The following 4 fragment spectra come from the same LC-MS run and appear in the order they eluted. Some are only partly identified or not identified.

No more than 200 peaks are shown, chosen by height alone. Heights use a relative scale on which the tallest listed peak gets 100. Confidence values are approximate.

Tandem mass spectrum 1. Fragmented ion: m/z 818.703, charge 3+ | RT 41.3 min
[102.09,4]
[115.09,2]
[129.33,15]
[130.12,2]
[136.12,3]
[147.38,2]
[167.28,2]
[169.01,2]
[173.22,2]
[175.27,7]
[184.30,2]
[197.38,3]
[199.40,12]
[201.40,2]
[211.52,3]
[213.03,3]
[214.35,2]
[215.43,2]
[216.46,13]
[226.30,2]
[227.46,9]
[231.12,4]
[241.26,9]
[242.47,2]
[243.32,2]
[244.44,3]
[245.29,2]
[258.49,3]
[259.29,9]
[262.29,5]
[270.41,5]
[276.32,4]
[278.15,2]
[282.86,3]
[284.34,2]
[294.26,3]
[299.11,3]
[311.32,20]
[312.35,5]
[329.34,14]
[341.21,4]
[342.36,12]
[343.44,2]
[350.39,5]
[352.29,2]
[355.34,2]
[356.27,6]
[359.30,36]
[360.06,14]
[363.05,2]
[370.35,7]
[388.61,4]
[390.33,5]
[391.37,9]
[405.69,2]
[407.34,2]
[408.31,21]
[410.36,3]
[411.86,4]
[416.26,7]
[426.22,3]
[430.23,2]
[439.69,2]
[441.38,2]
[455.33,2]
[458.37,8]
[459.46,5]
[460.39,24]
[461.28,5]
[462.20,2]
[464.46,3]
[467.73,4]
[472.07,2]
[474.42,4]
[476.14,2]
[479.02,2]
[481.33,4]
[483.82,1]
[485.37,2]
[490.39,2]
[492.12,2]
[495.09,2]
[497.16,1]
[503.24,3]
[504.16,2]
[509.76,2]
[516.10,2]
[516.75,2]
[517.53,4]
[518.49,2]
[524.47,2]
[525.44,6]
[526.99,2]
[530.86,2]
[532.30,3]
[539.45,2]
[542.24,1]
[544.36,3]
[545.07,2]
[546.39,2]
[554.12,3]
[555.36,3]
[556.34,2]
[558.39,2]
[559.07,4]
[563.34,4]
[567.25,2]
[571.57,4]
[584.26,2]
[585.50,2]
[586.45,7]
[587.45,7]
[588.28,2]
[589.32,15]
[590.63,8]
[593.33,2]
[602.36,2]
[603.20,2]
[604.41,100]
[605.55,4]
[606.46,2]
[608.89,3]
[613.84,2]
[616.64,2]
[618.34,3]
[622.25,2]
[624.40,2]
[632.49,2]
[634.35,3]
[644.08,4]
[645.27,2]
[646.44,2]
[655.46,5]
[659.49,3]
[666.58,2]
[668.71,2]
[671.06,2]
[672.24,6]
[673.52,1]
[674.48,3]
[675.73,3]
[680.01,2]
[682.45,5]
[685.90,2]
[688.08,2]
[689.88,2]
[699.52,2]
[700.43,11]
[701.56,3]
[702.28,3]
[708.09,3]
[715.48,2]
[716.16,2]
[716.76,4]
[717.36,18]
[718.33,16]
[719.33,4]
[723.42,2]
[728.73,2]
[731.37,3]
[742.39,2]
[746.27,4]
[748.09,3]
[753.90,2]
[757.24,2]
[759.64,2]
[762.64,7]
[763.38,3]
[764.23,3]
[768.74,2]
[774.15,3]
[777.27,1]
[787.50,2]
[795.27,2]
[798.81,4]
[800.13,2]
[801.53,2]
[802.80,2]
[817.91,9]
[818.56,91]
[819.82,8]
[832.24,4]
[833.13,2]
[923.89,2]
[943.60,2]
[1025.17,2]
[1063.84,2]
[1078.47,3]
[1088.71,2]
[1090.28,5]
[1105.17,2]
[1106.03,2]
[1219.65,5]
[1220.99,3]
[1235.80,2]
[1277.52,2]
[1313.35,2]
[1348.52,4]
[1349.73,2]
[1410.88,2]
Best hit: SKLPEYSQTAEEEEDQETPSR via the M+1 peak
ID confidence: more likely than not, 70%
Close rivals: SKLPEYSQ(deam)TAEEEEDQETPSR (less likely, 15%)
The extra dalton could be deamidation or an isotope peak.
Neutral mass: 2453.087 Da (M+1 peak)
Fragment annotation under the best match:
359.30	y3
460.39	y4
408.31	b4-18
311.32	b3-18
717.36	y6
589.32	y5
329.34	b3
216.46	b2
342.36	y3-17
700.43	b6-18 or y6-17
458.37	b8-18^2
175.27	y1
1219.65	y10
262.29	y2
461.28	y4+i
136.12	imm(Y)

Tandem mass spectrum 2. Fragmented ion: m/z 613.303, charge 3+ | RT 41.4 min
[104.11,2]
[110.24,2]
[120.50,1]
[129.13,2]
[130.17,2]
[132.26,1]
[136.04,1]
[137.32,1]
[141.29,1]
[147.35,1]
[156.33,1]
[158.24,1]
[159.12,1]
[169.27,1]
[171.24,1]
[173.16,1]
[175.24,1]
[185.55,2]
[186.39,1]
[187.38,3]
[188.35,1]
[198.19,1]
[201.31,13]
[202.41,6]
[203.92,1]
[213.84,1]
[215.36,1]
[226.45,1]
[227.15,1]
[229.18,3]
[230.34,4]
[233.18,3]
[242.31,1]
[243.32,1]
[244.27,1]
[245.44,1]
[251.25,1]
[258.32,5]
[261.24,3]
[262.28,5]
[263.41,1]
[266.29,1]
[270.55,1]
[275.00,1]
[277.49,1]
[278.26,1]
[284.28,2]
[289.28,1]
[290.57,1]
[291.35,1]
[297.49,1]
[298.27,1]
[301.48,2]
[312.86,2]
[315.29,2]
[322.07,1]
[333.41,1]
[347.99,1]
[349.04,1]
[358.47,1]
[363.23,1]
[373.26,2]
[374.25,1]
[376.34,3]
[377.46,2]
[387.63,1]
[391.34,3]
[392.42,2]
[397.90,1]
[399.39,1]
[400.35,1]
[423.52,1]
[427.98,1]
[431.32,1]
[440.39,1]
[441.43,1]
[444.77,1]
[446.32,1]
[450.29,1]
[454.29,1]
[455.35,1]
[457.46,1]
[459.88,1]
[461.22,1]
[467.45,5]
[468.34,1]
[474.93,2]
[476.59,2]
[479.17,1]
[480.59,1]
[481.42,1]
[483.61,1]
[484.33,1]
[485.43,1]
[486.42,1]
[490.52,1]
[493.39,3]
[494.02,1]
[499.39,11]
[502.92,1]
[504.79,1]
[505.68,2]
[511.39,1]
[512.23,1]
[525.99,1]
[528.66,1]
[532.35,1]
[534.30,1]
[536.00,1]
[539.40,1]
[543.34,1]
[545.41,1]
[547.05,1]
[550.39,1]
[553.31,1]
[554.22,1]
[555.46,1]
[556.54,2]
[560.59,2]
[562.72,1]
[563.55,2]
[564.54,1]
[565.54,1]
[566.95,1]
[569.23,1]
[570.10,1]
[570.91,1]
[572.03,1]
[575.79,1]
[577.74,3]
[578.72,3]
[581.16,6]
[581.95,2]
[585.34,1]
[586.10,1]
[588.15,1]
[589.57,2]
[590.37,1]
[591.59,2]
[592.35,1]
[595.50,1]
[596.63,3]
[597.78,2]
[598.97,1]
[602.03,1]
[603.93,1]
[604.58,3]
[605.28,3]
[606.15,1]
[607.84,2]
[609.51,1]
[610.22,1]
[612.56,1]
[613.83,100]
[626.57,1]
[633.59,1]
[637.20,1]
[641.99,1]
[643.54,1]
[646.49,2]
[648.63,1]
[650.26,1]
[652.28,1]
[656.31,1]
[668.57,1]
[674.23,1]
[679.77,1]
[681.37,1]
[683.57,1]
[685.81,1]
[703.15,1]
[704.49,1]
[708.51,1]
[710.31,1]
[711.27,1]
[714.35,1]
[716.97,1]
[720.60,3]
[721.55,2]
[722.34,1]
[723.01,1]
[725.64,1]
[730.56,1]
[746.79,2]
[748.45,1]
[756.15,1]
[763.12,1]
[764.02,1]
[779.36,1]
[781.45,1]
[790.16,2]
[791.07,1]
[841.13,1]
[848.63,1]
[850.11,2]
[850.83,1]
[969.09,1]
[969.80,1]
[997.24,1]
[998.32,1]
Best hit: QGGRGPGAASEHQQEISK via the M+1 peak
ID confidence: about even, 40%
Close rivals: Q(deam)GGRGPGAASEHQQEISK (less likely, 5%)
The extra dalton could be deamidation or an isotope peak.
Neutral mass: 1836.887 Da (M+1 peak)
Fragment annotation under the best match:
129.13	y1-18
110.24	imm(H)
610.22	b7

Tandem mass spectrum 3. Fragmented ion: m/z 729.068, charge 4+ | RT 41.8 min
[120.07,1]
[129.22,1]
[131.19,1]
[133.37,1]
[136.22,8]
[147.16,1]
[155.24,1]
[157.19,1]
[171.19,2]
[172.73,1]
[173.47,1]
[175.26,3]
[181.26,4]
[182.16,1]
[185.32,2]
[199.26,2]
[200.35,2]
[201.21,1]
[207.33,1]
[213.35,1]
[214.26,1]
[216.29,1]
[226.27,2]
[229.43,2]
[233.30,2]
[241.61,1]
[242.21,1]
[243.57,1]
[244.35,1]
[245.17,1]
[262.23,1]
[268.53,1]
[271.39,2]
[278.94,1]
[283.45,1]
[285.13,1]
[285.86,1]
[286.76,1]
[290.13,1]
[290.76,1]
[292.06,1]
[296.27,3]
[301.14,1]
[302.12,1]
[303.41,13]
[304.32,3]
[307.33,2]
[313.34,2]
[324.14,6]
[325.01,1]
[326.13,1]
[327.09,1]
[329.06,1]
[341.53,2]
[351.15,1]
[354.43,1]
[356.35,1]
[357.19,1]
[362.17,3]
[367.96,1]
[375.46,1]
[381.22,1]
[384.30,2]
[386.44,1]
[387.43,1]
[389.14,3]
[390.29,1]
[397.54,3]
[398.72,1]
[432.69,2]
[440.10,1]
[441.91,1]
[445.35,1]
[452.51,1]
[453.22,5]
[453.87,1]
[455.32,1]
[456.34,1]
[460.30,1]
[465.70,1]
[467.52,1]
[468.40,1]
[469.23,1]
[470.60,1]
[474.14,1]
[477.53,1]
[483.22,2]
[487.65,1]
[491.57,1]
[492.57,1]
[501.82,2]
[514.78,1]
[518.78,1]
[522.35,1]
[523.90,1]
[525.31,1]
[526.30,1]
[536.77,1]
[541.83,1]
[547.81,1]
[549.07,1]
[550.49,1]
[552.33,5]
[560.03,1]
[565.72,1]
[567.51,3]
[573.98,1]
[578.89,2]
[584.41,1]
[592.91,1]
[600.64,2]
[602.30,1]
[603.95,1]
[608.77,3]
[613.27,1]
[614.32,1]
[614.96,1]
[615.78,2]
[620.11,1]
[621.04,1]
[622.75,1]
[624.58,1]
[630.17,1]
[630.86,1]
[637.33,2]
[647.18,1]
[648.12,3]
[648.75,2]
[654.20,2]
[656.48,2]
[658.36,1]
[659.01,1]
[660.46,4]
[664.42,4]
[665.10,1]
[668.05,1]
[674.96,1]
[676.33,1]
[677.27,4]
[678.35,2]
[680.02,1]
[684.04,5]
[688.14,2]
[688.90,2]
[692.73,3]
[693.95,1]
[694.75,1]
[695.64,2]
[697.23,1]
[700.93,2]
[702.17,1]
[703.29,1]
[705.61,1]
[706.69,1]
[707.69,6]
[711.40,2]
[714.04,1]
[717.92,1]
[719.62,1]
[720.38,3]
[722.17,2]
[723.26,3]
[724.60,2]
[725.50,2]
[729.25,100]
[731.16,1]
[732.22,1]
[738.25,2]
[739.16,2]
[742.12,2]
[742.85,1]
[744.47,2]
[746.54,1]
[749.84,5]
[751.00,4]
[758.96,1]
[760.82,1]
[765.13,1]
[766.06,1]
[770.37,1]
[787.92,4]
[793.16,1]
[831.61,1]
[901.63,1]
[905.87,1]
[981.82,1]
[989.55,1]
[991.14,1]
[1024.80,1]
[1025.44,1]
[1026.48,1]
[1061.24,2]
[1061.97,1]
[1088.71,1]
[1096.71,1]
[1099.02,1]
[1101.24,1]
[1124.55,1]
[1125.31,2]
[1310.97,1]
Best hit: YC(cam)EVLGAAATTDYNNNHEGREEDQ(deam)R
ID confidence: about even, 55%
Close rivals: YC(cam)EVLGAAATTDYNN(deam)NHEGREEDQR (less likely, 15%); YC(cam)EVLGAAATTDYNNN(deam)HEGREEDQR (less likely, 15%)
The peaks do not settle the modification site.
Neutral mass: 2912.243 Da
Fragment annotation under the best match:
136.22	imm(Y)
324.14	b2
749.84	y12^2
684.04	y17^3
552.33	b4
453.22	b3
677.27	y5
296.27	a2
175.26	y1
1061.24	y18^2
1125.31	y20^2
1025.44	y17^2
831.61	y13^2
1096.71	y19^2

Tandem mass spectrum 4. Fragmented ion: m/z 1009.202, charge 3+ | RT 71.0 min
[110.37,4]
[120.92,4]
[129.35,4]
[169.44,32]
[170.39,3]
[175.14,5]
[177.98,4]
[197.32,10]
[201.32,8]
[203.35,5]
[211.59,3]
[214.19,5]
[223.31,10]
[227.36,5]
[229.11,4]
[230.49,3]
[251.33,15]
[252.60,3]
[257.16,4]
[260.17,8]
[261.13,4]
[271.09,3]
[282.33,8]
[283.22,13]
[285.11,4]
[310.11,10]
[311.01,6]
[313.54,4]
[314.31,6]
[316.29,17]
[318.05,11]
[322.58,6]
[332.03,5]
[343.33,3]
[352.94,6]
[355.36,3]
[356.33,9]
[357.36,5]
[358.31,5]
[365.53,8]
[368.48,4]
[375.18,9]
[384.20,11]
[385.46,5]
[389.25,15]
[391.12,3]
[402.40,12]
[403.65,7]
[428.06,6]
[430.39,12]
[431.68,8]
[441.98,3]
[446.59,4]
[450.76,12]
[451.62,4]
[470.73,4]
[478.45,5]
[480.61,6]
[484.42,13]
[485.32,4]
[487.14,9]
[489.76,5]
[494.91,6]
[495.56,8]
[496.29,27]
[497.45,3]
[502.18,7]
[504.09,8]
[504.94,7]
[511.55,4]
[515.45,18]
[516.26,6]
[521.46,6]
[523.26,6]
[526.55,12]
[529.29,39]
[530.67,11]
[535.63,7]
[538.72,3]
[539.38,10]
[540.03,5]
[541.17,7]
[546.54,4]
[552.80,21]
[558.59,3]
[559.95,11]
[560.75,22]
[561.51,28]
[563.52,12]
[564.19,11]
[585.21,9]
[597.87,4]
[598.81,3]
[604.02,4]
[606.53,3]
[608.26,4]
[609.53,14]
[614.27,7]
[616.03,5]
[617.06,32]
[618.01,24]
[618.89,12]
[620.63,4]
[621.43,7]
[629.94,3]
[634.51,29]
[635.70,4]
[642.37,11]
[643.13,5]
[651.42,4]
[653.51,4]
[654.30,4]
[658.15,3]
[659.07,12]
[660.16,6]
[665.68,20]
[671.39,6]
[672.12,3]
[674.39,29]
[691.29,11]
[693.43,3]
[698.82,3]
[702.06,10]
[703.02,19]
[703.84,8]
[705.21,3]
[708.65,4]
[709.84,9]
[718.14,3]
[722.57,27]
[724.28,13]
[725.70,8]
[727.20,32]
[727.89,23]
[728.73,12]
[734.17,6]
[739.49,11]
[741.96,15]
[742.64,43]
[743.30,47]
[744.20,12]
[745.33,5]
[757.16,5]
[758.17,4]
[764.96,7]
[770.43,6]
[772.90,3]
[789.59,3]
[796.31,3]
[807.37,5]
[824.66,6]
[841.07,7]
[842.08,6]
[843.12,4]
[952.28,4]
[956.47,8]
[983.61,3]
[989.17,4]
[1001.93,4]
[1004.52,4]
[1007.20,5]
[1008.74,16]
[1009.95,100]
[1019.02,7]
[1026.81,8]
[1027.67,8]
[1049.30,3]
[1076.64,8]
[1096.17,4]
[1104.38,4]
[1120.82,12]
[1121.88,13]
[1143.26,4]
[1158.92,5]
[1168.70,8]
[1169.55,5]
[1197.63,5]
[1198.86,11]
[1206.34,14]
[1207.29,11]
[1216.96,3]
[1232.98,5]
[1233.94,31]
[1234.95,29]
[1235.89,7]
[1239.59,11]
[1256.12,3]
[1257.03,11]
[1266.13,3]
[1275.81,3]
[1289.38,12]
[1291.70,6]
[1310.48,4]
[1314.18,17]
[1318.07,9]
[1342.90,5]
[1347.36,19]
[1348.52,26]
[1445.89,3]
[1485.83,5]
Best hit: HIAQLAGNSDLILPVPAFNVIN(deam)GGSHAGNK
ID confidence: more likely than not, 80%
Close rivals: HIAQLAGNSDLILPVPAFN(deam)VINGGSHAGNK (less likely, 10%); HIAQLAGN(deam)SDLILPVPAFNVINGGSHAGNK (less likely, 5%)
The peaks do not settle the modification site.
Neutral mass: 3024.584 Da
Fragment annotation under the best match:
742.64	y15^2
727.20	y8
1233.94	b12
634.51	b6
1234.95	b12+i
722.57	b14^2
251.33	b2
389.25	y4
1120.82	b11
563.52	b5
526.55	y5
318.05	b6^2 or y3
223.31	a2
495.56	y15^3 or b10-18^2
1168.70	y12
1169.55	y12+i
635.70	b6+i
606.53	a6

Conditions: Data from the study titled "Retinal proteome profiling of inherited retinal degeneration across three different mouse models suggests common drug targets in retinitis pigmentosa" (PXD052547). Sample origin: Mus musculus. The study profiles the retinal proteome of three inherited retinal degeneration mouse models (rd10, RhoP23H/WT and Rpe65 knockout) against age- and sex-matched wild-type mice to find shared disease pathways and drug targets in retinitis pigmentosa. Cohorts were raised at two institutions and measured in three facilities with data-dependent or data-independent acquisition. The runs here are P23H heterozygous retinas from one data-dependent acquisition cohort. Sample details: material: retina; genotype: RhoP23H/WT heterozygous; health: retinitis pigmentosa model (autosomal dominant). The proteins had been digested by trypsin. Precursors were fragmented using HCD; instrument: Orbitrap Fusion Lumos. Expect fragment mass errors of up to 0.5 m/z.